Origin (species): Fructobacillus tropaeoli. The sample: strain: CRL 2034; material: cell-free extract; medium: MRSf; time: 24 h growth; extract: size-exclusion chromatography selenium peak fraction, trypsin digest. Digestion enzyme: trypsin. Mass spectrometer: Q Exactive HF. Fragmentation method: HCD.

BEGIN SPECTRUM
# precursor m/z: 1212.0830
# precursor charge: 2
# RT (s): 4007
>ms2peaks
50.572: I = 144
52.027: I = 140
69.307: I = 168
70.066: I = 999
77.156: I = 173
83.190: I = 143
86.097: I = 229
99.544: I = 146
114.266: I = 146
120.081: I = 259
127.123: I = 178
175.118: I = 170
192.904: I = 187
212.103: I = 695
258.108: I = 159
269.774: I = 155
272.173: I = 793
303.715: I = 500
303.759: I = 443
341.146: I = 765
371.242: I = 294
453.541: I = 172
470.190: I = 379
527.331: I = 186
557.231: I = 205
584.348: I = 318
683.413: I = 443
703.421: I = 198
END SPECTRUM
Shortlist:
1) FSPNEEGAGFEFEDAIVGGVVPR - probable
Modifications: none
Formula: C109H159N27O36
Theoretical neutral mass: 2422.1441 Da
Explained intensity: 67%
Bonds covered: 6 of 22
Source protein: Elongation factor G (fusA, A0A3F3HA15)
Position in protein: 522-544
Measured neutral mass: 2422.151 Da
Order not shown by the fragments: F1-I16, G19-V20
Marked peaks: 70.066 (P immonium) | 272.173 (y2) | 341.146 (internal-PNE) | 212.103 (internal-PN) | 683.413 (y7) | 470.190 (internal-PNEE) | 584.348 (y6) | 371.242 (y3) | 120.081 (F immonium) | 86.097 (L/I immonium) | 557.231 (b5-H2O) | 527.331 (y5) | 175.118 (y1) | 258.108 (internal-EGA)